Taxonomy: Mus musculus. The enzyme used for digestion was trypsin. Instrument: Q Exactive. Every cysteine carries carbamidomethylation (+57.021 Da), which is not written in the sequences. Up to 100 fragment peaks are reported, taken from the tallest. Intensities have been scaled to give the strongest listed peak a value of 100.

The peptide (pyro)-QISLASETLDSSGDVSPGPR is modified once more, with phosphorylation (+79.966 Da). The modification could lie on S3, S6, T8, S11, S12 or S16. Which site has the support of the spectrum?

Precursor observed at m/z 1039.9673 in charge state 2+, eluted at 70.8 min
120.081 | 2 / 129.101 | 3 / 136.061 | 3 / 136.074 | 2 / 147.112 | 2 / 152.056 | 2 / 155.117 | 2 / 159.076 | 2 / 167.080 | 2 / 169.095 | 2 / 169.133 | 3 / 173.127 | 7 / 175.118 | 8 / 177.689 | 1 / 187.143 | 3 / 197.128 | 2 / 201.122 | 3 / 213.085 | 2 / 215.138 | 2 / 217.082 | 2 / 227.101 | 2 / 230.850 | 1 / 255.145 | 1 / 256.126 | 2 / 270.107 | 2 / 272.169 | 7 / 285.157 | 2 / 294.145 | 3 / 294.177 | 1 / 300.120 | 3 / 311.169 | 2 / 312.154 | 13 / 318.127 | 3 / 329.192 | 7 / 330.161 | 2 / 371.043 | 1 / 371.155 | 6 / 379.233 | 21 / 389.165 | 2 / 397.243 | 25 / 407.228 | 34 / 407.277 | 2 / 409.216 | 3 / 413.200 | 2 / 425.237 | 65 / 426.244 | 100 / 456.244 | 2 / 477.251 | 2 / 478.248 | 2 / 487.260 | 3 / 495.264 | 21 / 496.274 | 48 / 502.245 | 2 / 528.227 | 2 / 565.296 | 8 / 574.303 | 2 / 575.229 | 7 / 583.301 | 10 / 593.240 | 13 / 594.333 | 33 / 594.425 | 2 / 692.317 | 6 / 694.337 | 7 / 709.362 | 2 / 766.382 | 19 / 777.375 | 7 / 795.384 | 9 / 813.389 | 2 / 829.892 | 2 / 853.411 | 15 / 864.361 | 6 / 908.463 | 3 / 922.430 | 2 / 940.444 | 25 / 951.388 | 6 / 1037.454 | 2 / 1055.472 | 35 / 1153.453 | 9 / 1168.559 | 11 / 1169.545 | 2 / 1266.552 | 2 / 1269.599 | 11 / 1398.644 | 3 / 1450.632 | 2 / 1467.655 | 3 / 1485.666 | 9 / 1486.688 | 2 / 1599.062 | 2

Compatible with y5 at 593.240, y6 at 692.317 and y8 at 864.361: S16. Not compatible: S12. It is S16, and not S11, that fits y5 at 593.240, y8 at 864.361 and y9 at 951.388. Supporting ion data: y5 at 593.240, y9 at 951.388 and y11 at 1153.453. Fit: S16, not T8. It is on S16, making the peptide (pyro)-QISLASETLDSSGDVS(ph)PGPR.

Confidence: 99%
Fragment assignments: 159.076 [AS internal], 173.127 [IS-CO internal], 175.118 [y1], 187.143 [TL-CO internal], 197.128 [a2], 201.122 [IS internal], 215.138 [TL internal], 217.082 [SE internal], 255.145 [y2-NH3], 272.169 [y2], 294.145 [b3-H2O], 300.120 [SET-H2O internal], 312.154 [b3], 318.127 [SET internal], 329.192 [y3], 389.165 [ASET internal], 397.243 [a4], 407.228 [b4-H2O], 409.216 [y4-NH3], 425.237 [b4], 426.244 [y4], 495.264 [y5-H3PO4], 496.274 [b5], 565.296 [b6-H2O], 575.229 [y5-H2O], 583.301 [b6], 593.240 [y5], 594.333 [y6-H3PO4], 692.317 [y6], 694.337 [b7-H2O], 709.362 [y7-H3PO4], 766.382 [y8-H3PO4], 795.384 [b8-H2O], 813.389 [b8], 853.411 [y9-H3PO4], 864.361 [y8], 908.463 [b9-H2O], 940.444 [y10-H3PO4], 951.388 [y9], 1055.472 [y11-H3PO4], 1153.453 [y11], 1168.559 [y12-H3PO4], 1269.599 [y13-H3PO4], 1398.644 [y14-H3PO4], 1485.666 [y15-H3PO4], 1486.688 [b15]